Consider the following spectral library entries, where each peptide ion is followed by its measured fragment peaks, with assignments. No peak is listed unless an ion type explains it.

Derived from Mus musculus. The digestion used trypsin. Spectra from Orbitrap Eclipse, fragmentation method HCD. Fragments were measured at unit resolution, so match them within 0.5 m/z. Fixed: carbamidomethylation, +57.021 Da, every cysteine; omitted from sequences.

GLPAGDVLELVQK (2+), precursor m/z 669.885
257.1[27] = y2-H2O
268.1[35] = b3
275.3[49] = y2
374.3[49] = y3
487.3[33] = y4
584.9[1000] = y11^2
616.2[37] = y5
729.5[84] = y6
828.5[82] = y7
943.7[43] = y8
1000.7[360] = y9
1071.7[176] = y10
How sure: 99%

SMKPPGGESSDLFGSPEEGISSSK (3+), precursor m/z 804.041
191.1[116] = a2
219.2[80] = b2
347.2[106] = b3
408.2[157] = y4
467.2[594] = y9^2
578.3[230] = y6
593.9[88] = b12^2
707.4[144] = y7
784.5[195] = b8
836.4[131] = y8
933.4[1000] = y9
934.4[358] = y9+i
1020.3[233] = y10
1032.4[96] = y21^2
1036.6[208] = b21-H2O^2
1059.5[219] = y11-H2O
1060.6[88] = y11-H2O+i
1073.5[376] = b11
1074.6[124] = b11+i
How sure: 99%

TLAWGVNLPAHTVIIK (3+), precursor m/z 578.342
187.1[1000] = a2
215.2[389] = b2
260.2[122] = y2
286.2[154] = b3
356.1[397] = y6^2
373.2[134] = y3
511.2[88] = b5-H2O
553.4[88] = y10^2
631.3[226] = b12^2 or y12^2
724.5[225] = y13^2 or b7-H2O
760.1[429] = y14^2
878.6[710] = y8
How sure: 99%

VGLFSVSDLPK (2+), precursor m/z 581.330
226.2[135] = y2-H2O
244.2[328] = y2
270.1[297] = b3
339.2[234] = y3-H2O
357.2[249] = y3
389.2[133] = a4
472.2[104] = y4
542.2[72] = y5-NH3
559.4[277] = y5
572.4[133] = precursor-H2O^2
658.4[303] = y6
659.4[105] = y6+i
745.4[1000] = y7
746.5[234] = y7+i
805.5[238] = b8
892.5[959] = y8
893.3[72] = y8+i
1005.6[144] = y9
1062.6[472] = y10
How sure: 99%

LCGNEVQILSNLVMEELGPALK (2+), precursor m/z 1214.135
260.2[310] = y2
274.1[635] = b2
428.4[996] = y4
485.3[933] = y5
574.2[490] = b5
656.3[414] = b6-NH3
801.5[436] = b7
897.4[358] = b8-NH3
914.5[476] = b8
987.6[1000] = y9
1027.6[436] = b9
How sure: 99%